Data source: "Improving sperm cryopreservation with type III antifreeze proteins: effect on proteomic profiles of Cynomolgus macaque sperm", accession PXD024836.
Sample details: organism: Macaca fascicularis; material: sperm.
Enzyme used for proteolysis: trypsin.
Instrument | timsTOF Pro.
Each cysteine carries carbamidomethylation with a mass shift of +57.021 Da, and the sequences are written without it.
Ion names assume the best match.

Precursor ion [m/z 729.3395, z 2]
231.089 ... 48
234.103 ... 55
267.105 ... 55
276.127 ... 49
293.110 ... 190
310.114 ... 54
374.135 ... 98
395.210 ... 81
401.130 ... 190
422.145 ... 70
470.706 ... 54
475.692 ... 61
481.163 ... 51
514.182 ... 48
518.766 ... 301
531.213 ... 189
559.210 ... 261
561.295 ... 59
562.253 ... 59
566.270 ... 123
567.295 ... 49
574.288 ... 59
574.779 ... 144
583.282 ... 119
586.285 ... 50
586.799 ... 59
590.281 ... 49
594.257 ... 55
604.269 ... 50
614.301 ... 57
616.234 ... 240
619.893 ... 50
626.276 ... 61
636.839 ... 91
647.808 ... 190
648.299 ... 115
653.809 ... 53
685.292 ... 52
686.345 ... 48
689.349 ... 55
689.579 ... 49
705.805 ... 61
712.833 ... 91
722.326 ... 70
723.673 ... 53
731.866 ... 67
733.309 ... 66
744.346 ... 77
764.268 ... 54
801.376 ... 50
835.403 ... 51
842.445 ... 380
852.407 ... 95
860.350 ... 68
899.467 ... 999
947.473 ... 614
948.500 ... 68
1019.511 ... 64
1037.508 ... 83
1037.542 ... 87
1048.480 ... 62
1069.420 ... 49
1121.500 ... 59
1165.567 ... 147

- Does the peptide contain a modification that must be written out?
  The answer is no.

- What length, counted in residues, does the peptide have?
  The peptide has 11 residues.

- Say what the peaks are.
  842.445 is y6, 899.467 is y7, 518.766 is y8++, 1165.567 is y9, 583.282 is y9++, 647.808 is y10++, 293.110 is b2, 559.210 is b4, 616.234 is b5, 860.350 is b7, 574.288 is y9-H2O++, 574.779 is y9-NH3++, 531.213 is a4, 267.105 is internal EH

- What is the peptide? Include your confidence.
  1. YEEHGPFFLYR - very high, 99%

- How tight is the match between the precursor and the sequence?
  Using the theoretical m/z of 729.3461, one obtains an error of -9.0 ppm.

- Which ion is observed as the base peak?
  Ion y7 is the peak at m/z 899.467: the last 7 residues (GPFFLYR), charge 1+.

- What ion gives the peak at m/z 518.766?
  What appears at m/z 518.766 is y8++, namely the last 8 residues (HGPFFLYR), charge 2+.

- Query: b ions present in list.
  b2, b4, b5 and b7.